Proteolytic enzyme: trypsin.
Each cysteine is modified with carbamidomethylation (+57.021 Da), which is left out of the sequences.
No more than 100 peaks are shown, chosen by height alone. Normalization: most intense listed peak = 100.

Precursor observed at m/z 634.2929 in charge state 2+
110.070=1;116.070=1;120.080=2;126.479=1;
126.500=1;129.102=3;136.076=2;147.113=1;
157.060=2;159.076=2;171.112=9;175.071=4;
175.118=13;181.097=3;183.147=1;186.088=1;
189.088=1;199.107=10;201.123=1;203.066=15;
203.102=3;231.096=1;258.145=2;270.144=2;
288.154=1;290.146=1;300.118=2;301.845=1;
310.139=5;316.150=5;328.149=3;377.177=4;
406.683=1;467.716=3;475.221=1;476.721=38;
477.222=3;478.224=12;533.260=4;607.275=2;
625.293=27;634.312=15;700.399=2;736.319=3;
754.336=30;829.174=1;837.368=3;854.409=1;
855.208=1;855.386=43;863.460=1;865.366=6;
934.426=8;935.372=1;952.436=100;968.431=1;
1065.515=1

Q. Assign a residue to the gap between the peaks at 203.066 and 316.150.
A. The gap amounts to 113.084; the matching residue is leucine or isoleucine (L/I) at residue mass 113.084.

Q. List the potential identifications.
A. SDLPTEFTSDR
How sure: almost certain

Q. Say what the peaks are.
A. 120.080 imm(F), 171.112 internal-PT-CO, 175.071 a2, 175.118 y1, 181.097 internal-PT-H2O, 189.088 internal-TS, 199.107 internal-PT, 203.066 b2, 203.102 internal-TE-CO, 231.096 internal-TE, 288.154 a3, 290.146 y2, 310.139 internal-PTE-H2O, 316.150 b3, 328.149 internal-PTE, 377.177 y3, 467.716 y8-H2O++, 475.221 internal-PTEF, 476.721 y8++, 477.222 y8++ iso1, 478.224 y4, 533.260 y9++, 625.293 y5, 736.319 y6-H2O, 754.336 y6, 837.368 y7-H2O, 855.386 y7, 934.426 y8-H2O, 952.436 y8, 1065.515 y9

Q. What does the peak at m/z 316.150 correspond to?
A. mz=316.150; ion=b3; description=the first 3 residues (SDL), charge 1+